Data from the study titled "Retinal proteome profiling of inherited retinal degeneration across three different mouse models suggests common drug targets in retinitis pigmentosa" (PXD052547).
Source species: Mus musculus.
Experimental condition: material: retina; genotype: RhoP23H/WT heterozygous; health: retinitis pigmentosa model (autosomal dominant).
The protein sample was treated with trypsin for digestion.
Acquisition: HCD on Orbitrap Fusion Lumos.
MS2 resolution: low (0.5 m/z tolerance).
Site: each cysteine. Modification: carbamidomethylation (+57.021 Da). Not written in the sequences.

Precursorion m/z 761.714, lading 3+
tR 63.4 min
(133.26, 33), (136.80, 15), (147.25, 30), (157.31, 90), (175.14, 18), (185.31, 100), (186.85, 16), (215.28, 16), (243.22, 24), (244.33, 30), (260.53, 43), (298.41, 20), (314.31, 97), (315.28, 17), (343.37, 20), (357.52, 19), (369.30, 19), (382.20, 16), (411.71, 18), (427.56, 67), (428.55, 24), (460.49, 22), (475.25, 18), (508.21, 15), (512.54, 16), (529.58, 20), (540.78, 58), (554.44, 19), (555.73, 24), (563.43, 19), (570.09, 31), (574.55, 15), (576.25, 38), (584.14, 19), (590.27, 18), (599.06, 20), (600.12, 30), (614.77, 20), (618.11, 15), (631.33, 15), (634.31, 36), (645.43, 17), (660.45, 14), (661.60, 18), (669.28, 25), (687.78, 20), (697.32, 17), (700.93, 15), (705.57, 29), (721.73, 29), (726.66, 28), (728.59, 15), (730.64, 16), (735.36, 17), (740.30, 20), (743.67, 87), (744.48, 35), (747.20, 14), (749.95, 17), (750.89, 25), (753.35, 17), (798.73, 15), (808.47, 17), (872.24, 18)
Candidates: {"AIELLQEFSDQHPENAAEIK picked at isotope +1": "70%", "AIELLQEFSDQ(+0.98)HPENAAEIK": "10%"}
Neutral mass: 2282.120 Da (M+1 peak)
Peak annotations, assuming the first:
| m/z | ion |
|---|---|
| 147.25 | y1 |
| 260.53 | y2 |
| 460.49 | y4 |
| 645.43 | y6 |
| 743.67 | y13^2 |
| 872.24 | y15^2 |
| 185.31 | b2 |
| 314.31 | b3 |
| 427.56 | b4 |
| 157.31 | a2 |
| 512.54 | a5 |
| 428.55 | b4 13C |